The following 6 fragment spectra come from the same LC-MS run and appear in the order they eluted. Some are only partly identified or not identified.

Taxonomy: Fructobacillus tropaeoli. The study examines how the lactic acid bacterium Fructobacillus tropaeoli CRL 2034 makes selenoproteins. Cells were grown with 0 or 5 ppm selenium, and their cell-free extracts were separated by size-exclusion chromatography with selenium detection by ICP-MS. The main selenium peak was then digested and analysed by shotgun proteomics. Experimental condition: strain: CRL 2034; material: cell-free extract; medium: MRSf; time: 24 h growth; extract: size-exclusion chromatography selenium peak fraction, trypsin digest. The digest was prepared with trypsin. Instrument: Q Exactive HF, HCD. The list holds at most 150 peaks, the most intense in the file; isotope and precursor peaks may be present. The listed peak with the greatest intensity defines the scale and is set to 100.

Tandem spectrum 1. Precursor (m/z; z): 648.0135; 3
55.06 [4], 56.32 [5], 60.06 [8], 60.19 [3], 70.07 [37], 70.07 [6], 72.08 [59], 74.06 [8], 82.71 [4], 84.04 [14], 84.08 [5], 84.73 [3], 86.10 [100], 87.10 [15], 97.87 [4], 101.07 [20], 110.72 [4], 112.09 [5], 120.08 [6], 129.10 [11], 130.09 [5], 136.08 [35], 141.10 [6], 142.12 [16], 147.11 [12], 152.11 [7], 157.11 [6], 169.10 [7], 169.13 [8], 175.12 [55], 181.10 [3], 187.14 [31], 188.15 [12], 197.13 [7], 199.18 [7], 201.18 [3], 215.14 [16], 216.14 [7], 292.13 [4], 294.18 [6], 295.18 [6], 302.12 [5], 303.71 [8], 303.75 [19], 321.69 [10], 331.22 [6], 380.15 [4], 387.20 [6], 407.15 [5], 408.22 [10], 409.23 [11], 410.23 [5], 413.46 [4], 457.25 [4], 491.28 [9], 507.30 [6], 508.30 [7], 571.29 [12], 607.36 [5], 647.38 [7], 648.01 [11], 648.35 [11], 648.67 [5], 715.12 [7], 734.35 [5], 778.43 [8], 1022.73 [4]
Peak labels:
- imm(P), 70.07
- imm(V), 72.08
- imm(E-H2O), 84.04
- imm(L/I), 86.10
- imm(L/I) M+1, 87.10
- imm(Q), 101.07
- imm(R-NH3), 112.09
- imm(Y), 136.08
- y1-H2O+, 157.11
- int. VP-CO, 169.13
- y1+, 175.12
- int. VP, 197.13
- int. YQ, 292.13
- b3-H2O+, 295.18
- y5++, 321.69
- y3+, 387.20
- b5+, 457.25
- y8++, 491.28
- b6+, 571.29
- precursor+++, 648.01
- precursor+++ M+1, 648.35
- b7+, 734.35
- b14++, 778.43
Best candidate: RVGGSNYQVPIEVRPDR
Confidence: probable, 90%
Close rivals: none in contention
PTMs: none
Matched intensity: 58%
Measured neutral mass: 1941.019 Da

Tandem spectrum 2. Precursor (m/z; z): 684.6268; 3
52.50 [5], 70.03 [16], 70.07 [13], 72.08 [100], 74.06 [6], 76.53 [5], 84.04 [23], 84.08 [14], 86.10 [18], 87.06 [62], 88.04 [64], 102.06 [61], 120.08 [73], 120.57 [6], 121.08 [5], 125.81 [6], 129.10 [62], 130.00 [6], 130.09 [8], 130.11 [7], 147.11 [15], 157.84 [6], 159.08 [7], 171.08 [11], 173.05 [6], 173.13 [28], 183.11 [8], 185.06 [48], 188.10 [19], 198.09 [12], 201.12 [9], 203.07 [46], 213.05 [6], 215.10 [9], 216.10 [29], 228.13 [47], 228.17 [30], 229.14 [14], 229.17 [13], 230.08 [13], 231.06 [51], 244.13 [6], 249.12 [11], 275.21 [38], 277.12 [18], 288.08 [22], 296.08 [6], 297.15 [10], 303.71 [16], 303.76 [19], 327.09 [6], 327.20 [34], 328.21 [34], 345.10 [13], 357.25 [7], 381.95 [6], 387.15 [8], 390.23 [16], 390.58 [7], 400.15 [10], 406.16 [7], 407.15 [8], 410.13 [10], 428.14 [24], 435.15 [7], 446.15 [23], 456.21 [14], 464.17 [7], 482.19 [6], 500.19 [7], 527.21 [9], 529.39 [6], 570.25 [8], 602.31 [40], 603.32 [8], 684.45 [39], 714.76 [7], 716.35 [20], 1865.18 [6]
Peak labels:
- imm(P), 70.07
- imm(V), 72.08
- y1++, 74.06
- imm(E-H2O), 84.04
- imm(K-NH3), 84.08
- imm(N), 87.06
- a1+, 88.04
- imm(E), 102.06
- imm(F), 120.08
- imm(F) M+1, 121.08
- y1-H2O+, 129.10
- y1-NH3+, 130.09
- y1-H2O+ M+1, 130.11
- y1+, 147.11
- int. DG, 173.05
- int. TV-CO, 173.13
- int. TV-H2O, 183.11
- int. NT-CO, 188.10
- int. NT-H2O, 198.09
- int. TV, 201.12
- a2+, 203.07
- b2-H2O+, 213.05
- int. VD, 215.10
- int. NT, 216.10
- int. DN, 230.08
- b2+, 231.06
- y4-H2O++, 244.13
- int. FE-CO, 249.12
- y2+, 275.21
- int. FE, 277.12
- int. DGD, 288.08
- b3-H2O+, 327.09
- b3+, 345.10
- int. VDGD, 387.15
- y3+, 390.23
- int. FEE, 406.16
- b4-H2O+, 428.14
- int. DGDF, 435.15
- b4+, 446.15
- int. PDDK, 456.21
- b5-H2O+, 527.21
- y5+, 602.31
- y5+ M+1, 603.32
- y6+, 716.35
Best candidate: DDNTVDGDFEEVNPDDKK
Confidence: probable, 90%
Close rivals: none in contention
PTMs: none
Matched intensity: 68%
Measured neutral mass: 2050.859 Da

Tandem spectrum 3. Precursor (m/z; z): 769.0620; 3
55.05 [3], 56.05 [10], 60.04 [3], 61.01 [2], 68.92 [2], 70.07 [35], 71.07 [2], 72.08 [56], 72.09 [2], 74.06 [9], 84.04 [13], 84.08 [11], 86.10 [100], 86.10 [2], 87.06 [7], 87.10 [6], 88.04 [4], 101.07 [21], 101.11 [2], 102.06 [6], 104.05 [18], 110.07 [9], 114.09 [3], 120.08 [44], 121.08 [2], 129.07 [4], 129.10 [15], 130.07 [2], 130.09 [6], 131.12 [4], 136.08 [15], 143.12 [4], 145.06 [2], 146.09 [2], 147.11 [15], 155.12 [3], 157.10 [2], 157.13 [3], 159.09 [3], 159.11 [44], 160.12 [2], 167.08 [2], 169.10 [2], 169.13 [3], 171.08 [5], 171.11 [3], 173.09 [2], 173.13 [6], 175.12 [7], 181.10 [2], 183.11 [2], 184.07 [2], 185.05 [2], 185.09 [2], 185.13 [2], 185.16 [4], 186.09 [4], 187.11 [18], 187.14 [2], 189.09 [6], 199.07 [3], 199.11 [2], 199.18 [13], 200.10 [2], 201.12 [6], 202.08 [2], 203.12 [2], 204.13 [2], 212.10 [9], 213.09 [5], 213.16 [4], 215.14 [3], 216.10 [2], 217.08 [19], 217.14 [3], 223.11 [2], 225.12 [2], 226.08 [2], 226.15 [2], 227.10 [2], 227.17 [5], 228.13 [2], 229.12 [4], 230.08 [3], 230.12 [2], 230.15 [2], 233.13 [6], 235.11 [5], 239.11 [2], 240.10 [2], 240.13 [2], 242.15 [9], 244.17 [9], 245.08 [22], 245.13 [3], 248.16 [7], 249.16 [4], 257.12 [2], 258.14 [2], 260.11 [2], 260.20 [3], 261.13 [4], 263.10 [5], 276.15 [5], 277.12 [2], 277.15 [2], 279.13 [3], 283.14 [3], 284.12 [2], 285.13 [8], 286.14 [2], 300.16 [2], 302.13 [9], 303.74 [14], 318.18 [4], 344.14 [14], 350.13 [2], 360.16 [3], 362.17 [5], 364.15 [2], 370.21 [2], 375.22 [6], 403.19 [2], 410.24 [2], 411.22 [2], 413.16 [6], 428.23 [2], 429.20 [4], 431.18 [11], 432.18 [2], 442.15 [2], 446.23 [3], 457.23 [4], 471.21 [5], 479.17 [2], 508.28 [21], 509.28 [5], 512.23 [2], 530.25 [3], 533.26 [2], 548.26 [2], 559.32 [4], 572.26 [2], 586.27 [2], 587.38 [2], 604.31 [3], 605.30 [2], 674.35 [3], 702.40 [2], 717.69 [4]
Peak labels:
- a1+, 60.04
- imm(P), 70.07
- imm(P) M+1, 71.07
- imm(V), 72.08
- y1++, 74.06
- imm(E-H2O), 84.04
- imm(K-NH3), 84.08
- imm(L/I), 86.10
- imm(L/I) M+1, 87.10
- imm(D), 88.04
- imm(Q), 101.07
- imm(K), 101.11
- imm(E), 102.06
- imm(H), 110.07
- imm(F), 120.08
- imm(F) M+1, 121.08
- y1-H2O+, 129.10
- y1-NH3+, 130.09
- imm(Y), 136.08
- y1+, 147.11
- a2+, 159.11
- a2+ M+1, 160.12
- b2-H2O+, 169.10
- int. VT-CO, 173.13
- int. VT-H2O, 183.11
- int. VL-CO, 185.16
- b2+, 187.11
- int. VT, 201.12
- int. VL, 213.16
- int. QS, 216.10
- int. DE-CO, 217.08
- int. EV, 229.12
- y2-H2O+, 230.15
- int. DF-CO, 235.11
- int. LQ, 242.15
- int. DE, 245.08
- y2+, 248.16
- int. QQ, 257.12
- int. PY, 261.13
- int. DF, 263.10
- b3-H2O+, 284.12
- b3+, 302.13
- int. VDE, 344.14
- int. DFV, 362.17
- int. LQQ, 370.21
- y3+, 411.22
- b4-H2O+, 413.16
- b4+, 431.18
- int. DEVL, 457.23
- y4+, 508.28
- y4+ M+1, 509.28
- b5-H2O+, 512.23
- b5+, 530.25
Best candidate: SVDEVLQQSDFVTVHIPYTK
Confidence: probable, 90%
Close rivals: none in contention
PTMs: none
Matched intensity: 65%
Measured neutral mass: 2304.164 Da

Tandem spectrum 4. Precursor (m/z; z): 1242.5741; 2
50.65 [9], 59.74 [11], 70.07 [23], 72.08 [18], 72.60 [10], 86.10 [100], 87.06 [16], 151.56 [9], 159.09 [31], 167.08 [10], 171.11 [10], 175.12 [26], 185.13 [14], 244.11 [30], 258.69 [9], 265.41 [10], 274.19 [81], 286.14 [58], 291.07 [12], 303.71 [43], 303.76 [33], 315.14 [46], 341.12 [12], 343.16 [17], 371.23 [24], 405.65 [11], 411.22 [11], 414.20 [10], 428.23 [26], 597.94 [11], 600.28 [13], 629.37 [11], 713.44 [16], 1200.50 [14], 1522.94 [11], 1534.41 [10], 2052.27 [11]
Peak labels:
- imm(V), 72.08
- imm(L/I), 86.10
- imm(N), 87.06
- imm(W), 159.09
- b2+, 171.11
- y1+, 175.12
- int. AI, 185.13
- int. GW, 244.11
- y2+, 274.19
- b3+, 286.14
- int. GWA, 315.14
- y4-H2O+, 428.23
Best candidate: IGDIGWAIQDYTENQNGYGDVR
Confidence: possible, 60%
Close rivals: none in contention
Measured neutral mass: 2483.134 Da

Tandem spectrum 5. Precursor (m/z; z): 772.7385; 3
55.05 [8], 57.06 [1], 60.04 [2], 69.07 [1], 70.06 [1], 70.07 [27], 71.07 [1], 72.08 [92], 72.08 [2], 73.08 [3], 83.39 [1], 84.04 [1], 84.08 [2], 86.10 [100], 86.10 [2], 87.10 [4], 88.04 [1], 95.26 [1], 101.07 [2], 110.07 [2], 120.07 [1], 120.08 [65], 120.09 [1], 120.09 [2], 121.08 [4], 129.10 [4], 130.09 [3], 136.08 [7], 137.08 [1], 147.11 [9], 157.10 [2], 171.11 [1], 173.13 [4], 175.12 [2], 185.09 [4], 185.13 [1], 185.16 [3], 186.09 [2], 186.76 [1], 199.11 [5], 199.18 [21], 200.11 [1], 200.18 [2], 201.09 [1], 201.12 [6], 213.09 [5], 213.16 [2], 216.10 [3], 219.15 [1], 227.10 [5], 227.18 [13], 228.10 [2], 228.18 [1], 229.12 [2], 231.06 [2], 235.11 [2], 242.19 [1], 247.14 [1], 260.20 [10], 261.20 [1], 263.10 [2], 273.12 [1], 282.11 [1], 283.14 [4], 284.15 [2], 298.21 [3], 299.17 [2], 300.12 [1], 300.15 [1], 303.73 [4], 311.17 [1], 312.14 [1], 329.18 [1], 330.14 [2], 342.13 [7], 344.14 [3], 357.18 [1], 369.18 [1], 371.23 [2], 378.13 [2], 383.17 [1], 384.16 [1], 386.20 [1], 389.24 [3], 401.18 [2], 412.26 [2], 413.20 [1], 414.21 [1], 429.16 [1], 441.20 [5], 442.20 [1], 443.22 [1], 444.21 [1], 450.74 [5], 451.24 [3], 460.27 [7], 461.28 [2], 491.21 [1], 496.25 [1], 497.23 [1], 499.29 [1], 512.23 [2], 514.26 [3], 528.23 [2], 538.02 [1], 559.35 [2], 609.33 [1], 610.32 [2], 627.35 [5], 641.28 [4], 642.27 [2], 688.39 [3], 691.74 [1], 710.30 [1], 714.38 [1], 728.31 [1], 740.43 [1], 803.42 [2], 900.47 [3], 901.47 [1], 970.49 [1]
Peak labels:
- imm(S), 60.04
- imm(P), 70.07
- imm(P) M+1, 71.07
- imm(V), 72.08
- imm(V) M+1, 73.08
- imm(E-H2O), 84.04
- imm(K-NH3), 84.08
- imm(L/I), 86.10
- imm(L/I) M+1, 87.10
- imm(D), 88.04
- imm(Q), 101.07
- imm(F), 120.08
- imm(F) M+1, 121.08
- y1-H2O+, 129.10
- y1-NH3+, 130.09
- y1+, 147.11
- int. SP-CO, 157.10
- int. VA, 171.11
- int. LS-CO, 173.13
- int. SP, 185.09
- int. VL-CO, 185.16
- int. AN, 186.09
- a2+, 199.18
- a2+ M+1, 200.18
- int. AE, 201.09
- int. LS, 201.12
- int. PD, 213.09
- int. VL, 213.16
- int. SQ, 216.10
- int. FV-CO, 219.15
- b2+, 227.18
- b2+ M+1, 228.18
- int. ID, 229.12
- int. DD, 231.06
- int. DF-CO, 235.11
- y2-H2O+, 242.19
- int. FV, 247.14
- y2+, 260.20
- y2+ M+1, 261.20
- int. DF, 263.10
- int. ANS, 273.12
- int. SPD-H2O, 282.11
- b3+, 298.21
- int. IAN, 299.17
- int. SPD, 300.12
- int. EVA, 300.15
- int. SQI-H2O, 311.17
- int. SQI, 329.18
- int. NSQ, 330.14
- int. PDE, 342.13
- int. IDD, 344.14
- int. QID, 357.18
- y3-H2O+, 371.23
- int. DDF, 378.13
- int. IANS, 386.20
- y3+, 389.24
- int. ANSQ, 401.18
- b4+, 412.26
- int. LSPD, 413.20
- int. PDEV, 441.20
- int. PDEV M+1, 442.20
- int. NSQI, 443.22
- int. SQID, 444.21
- y8++, 450.74
- y8++ M+1, 451.24
- y4+, 460.27
- y4+ M+1, 461.28
- int. IDDF, 491.21
- b5+, 499.29
- int. PDEVA, 512.23
- y5+, 559.35
- b6-H2O+, 609.33
- b6-NH3+, 610.32
- b6+, 627.35
- int. PDEVAE, 641.28
- int. PDEVAE M+1, 642.27
- y6+, 688.39
- b7+, 740.43
- y7+, 803.42
- y8+, 900.47
- y8+ M+1, 901.47
- b9+, 970.49
Best candidate: IIANSQIDDFVLSPDEVAEIK
Confidence: confident, 99%
Close rivals: none in contention
PTMs: none
Matched intensity: 87%
Measured neutral mass: 2315.194 Da

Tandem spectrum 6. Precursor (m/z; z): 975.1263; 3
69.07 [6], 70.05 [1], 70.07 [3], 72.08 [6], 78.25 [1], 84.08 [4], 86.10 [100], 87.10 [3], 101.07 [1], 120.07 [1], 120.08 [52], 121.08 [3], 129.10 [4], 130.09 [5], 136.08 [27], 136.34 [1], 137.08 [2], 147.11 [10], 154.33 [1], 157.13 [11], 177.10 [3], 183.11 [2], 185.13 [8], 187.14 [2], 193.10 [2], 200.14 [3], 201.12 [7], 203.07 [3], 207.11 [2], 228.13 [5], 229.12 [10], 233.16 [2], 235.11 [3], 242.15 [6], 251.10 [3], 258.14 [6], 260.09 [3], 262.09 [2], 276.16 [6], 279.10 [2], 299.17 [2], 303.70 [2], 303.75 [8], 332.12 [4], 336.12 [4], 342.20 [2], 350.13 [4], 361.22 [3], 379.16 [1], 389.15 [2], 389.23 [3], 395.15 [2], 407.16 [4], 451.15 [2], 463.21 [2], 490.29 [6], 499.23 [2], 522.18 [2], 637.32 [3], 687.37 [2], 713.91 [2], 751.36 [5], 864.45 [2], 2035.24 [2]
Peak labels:
- imm(K-NH3), 84.08
- imm(L/I), 86.10
- imm(L/I) M+1, 87.10
- imm(F), 120.08
- imm(F) M+1, 121.08
- y1-H2O+, 129.10
- y1-NH3+, 130.09
- imm(Y), 136.08
- imm(Y) M+1, 137.08
- y1+, 147.11
- a2+, 157.13
- b2+, 185.13
- int. LN-CO, 200.14
- int. DI-CO, 201.12
- int. SD, 203.07
- int. FS-CO, 207.11
- int. LN, 228.13
- int. DI, 229.12
- int. FS, 235.11
- b3+, 242.15
- int. YD-CO, 251.10
- y2-H2O+, 258.14
- int. GSD, 260.09
- int. NM[+15.9949], 262.09
- y2+, 276.16
- int. YD, 279.10
- int. ALN, 299.17
- int. FSD-H2O, 332.12
- int. DGY, 336.12
- int. DII, 342.20
- int. FSD, 350.13
- int. FGSD, 407.16
- int. DGYD, 451.15
- y4+, 490.29
- y5+, 637.32
- y6-CH4SO+, 687.37
- y6+, 751.36
- y7+, 864.45
Best candidate: ALGFGSDSDIIDIFSDGYDALNM[+15.9949]TLEK
Confidence: probable, 90%
Close rivals: none in contention
PTMs: oxidation on M23
Matched intensity: 84%
Measured neutral mass: 2922.357 Da